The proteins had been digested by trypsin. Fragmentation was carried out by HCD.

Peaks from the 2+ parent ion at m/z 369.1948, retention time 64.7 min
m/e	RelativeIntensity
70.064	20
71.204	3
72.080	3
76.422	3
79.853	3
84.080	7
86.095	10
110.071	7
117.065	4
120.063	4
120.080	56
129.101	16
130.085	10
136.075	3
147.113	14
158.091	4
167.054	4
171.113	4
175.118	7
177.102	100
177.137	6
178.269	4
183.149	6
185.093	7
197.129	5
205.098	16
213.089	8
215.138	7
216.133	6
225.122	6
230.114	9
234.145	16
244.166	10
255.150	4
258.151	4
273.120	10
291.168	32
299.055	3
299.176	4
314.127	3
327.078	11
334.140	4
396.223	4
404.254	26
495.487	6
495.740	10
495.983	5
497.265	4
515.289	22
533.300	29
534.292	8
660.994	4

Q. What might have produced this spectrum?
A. GFELGSK (good)

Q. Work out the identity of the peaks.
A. 84.080 imm. K-NH3 | 86.095 imm. L/I | 120.080 imm. F | 129.101 y1-H2O | 130.085 y1-NH3 | 147.113 y1 | 171.113 internal-LG | 177.102 a2 | 205.098 b2 | 216.133 y2-H2O | 234.145 y2 | 291.168 y3 | 334.140 b3 | 404.254 y4 | 515.289 y5-H2O | 533.300 y5